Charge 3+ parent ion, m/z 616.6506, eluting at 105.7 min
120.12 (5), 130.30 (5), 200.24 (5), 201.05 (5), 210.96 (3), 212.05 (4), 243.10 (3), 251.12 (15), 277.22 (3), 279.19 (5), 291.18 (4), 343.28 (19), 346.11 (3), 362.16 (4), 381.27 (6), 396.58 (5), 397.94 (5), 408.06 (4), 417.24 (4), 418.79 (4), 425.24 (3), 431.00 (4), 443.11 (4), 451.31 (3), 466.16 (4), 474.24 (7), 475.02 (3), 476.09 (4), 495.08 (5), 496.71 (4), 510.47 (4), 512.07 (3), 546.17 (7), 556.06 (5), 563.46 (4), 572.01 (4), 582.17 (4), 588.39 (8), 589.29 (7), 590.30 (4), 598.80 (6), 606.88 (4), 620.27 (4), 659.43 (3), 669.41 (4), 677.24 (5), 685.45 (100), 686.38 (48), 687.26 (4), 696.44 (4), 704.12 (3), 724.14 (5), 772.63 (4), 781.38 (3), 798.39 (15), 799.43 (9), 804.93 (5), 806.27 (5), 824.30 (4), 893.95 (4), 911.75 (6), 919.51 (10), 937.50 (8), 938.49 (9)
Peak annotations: Imm-F at 120.12, a2+ at 251.12, b2+ at 279.19, y5++ at 343.28, y4+ at 588.39, y5+ at 685.45, y5+ M+1 at 686.38, y6+ at 798.39, y6+ M+1 at 799.43, b8-H2O+ at 919.51, b8+ at 937.50
Assignment: MFITDEAELLPNWLR (99%)
Calculated monoisotopic mass: 1846.9288 Da; Explained intensity: 51%; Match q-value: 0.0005; Measured neutral mass: 1846.930 Da; Residues whose order the peaks leave open: M1-F2, I3-E8, N12-R15

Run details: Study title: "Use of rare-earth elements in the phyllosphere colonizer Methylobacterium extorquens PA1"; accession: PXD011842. Source organism: Methylorubrum extorquens PA1. The sample: strain: PA1; material: bacterial cells. Protease: trypsin. Tandem mass spectra were obtained on Orbitrap Fusion by means of HCD fragmentation. The fragment scans are low resolution (about ±0.5 m/z).